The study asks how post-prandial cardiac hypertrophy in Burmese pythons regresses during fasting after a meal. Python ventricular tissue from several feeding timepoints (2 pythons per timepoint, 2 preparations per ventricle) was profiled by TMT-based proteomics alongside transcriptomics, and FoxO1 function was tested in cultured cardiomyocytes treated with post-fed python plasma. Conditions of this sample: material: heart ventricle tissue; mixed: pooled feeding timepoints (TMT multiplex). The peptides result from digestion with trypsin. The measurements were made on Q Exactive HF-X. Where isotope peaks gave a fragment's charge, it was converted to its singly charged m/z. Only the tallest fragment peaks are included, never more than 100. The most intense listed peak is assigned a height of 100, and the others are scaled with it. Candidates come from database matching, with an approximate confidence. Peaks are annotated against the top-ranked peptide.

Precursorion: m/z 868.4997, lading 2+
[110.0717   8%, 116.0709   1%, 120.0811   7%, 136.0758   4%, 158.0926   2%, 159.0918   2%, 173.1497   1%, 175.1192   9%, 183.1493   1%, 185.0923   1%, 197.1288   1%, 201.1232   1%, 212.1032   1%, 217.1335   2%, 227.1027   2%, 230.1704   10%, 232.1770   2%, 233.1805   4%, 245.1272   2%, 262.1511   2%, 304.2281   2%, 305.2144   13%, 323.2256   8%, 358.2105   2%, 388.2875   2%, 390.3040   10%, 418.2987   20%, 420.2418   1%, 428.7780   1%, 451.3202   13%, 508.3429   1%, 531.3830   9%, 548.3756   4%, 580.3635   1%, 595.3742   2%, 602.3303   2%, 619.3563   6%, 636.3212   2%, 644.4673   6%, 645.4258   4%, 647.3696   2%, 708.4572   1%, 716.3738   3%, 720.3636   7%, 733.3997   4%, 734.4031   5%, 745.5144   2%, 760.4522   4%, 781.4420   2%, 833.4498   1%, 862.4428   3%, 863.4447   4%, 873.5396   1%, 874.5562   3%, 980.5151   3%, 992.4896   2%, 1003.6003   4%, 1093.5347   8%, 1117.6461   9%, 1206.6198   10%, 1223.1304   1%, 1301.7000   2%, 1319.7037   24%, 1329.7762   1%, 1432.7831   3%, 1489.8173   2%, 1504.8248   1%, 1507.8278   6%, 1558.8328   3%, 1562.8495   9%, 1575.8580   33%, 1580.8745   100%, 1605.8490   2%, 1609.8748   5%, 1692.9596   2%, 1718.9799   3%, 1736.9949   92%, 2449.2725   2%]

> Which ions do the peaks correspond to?
y1 = 175.1192; y2 = 262.1511; y5 = 619.3563; y6 = 733.3997; y7 = 862.4428; b1 = 418.2987; b2 = 531.3830; b3 = 644.4673; b4 = 745.5144; b5 = 874.5562; b6 = 1003.6003; b7 = 1117.6461; y1-17 = 158.0926; y2-17 = 245.1272; y3-17 = 358.2105; y5-17 = 602.3303; y6-17 = 716.3738; a1 = 390.3040; imm. F = 120.0811; cleaved tag = 305.2144

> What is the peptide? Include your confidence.
[+304.2071]-ILLTEENPFLSR
Confidence: high, 99%
Close rivals: n/a

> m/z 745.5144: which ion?
m/z 745.5144 represents b4, namely the first 4 residues (ILLT), charge 1+.

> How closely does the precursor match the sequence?
Theoretical m/z 868.4993; mass error +0.4 ppm.

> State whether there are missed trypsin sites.
None were missed.